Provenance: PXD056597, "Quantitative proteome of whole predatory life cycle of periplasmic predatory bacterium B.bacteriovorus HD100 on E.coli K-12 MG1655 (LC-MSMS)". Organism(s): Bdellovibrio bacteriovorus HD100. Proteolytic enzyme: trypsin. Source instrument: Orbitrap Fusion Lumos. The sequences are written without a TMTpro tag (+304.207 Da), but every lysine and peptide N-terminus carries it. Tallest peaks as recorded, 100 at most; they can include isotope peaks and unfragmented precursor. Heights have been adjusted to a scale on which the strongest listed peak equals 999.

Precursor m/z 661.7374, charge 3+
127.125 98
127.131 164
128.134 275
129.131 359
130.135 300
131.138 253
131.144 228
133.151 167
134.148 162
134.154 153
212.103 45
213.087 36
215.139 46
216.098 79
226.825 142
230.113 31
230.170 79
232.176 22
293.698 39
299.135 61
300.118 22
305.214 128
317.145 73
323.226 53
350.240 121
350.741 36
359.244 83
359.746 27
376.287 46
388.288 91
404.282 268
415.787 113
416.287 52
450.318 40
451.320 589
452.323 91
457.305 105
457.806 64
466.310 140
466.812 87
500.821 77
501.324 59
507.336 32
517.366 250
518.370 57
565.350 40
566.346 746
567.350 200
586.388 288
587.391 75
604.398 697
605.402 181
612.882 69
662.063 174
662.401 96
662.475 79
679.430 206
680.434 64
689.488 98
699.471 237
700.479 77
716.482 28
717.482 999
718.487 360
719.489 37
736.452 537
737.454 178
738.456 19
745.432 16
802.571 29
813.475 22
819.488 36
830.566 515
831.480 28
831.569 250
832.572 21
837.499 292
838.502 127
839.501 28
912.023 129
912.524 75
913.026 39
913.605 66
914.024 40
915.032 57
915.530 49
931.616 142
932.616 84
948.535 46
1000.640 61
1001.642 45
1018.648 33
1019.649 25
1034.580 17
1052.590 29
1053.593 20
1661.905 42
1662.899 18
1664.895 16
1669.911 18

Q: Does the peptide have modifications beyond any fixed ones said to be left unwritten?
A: No modifications to list.

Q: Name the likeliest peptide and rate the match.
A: VISILTSQTGLDK
Match confidence: secure
Next best: none

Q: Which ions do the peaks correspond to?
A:
717.482: b4+
566.346: y2+
604.398: b3+
451.320: y1+
736.452: y4+
830.566: b5+
718.487: b4+ M+1
129.131: reporter
130.135: reporter
837.499: y5+
586.388: b3-H2O+
128.134: reporter
404.282: b1+
131.138: reporter
831.569: b5+ M+1
517.366: b2+
699.471: b4-H2O+
131.144: reporter
679.430: y3+
567.350: y2+ M+1
605.402: b3+ M+1
737.454: y4+ M+1
133.151: reporter
127.131: reporter
134.148: reporter
134.154: reporter
931.616: b6+
305.214: intact tag
838.502: y5+ M+1
127.125: reporter
689.488: a4+
452.323: y1+ M+1
932.616: b6+ M+1
216.098: int SQ
700.479: b4-H2O+ M+1
587.391: b3-H2O+ M+1
317.145: int TSQ
913.605: b6-H2O+
680.434: y3+ M+1
299.135: int TSQ-H2O
1000.640: b7-H2O+
518.370: b2+ M+1
376.287: a1+
948.535: y6-NH3+
215.139: int LT
212.103: int QT-H2O
1001.642: b7-H2O+ M+1
719.489: b4+ M+2
819.488: y5-H2O+
1018.648: b7+
230.113: int QT
802.571: a5+
1052.590: y7+
839.501: y5+ M+2
1019.649: b7+ M+1
832.572: b5+ M+2
1053.593: y7+ M+1
738.456: y4+ M+2
1034.580: y7-H2O+